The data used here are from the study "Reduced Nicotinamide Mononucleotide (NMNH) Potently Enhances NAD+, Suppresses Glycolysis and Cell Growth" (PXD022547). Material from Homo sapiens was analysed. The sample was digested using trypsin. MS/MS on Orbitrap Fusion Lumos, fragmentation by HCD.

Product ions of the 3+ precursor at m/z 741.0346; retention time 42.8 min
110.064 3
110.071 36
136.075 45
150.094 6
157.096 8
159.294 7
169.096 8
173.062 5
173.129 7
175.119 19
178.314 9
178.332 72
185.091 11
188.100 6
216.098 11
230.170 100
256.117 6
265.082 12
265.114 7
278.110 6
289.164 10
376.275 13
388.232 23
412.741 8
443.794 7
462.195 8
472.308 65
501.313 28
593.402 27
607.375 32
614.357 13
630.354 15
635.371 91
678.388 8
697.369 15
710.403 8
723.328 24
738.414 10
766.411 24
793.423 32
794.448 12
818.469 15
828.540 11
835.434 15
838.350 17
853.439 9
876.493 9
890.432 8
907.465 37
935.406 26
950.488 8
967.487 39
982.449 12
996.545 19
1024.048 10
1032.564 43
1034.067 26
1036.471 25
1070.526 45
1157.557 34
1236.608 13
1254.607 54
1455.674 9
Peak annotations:
  175.119 y1 +R
  289.164 y2 +N
  388.232 y3 +V
  501.313 y4 +I
  630.354 y5 +E
  793.423 y6 +Y
  907.465 y7 +N
  1070.526 y8 +Y
  1157.557 y9 +S
  1254.607 y10 +P
  1455.674 y12 +SN
  472.308 b2 +K[TMT6plex]N
  635.371 b3 +Y
  766.411 b4 +M
  853.439 b5 +S
  967.487 b6 +N
  890.432 y7-17
  1236.608 y10-18
  835.434 b5-18
  607.375 a3
  738.414 a4
  157.096 int(PS-28)
  185.091 int(PS)
  462.195 int(NPSY)
  136.075 imm. Y
  230.170 tag ion
Top candidate: K[TMT6plex]NYMSNPSYNYEIVNR [99%]
PTMs: a TMT 6/10/11-plex tag on K1; Molecular formula: C95[13C]4H150N25[15N]O30S; Calculated mass: 2220.0836 Da; Error: -0.8 ppm; Explained intensity: 59%; Backbone bonds with an ion: 14 of 15; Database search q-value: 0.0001; Organism: Homo sapiens; Neutral mass: 2220.082 Da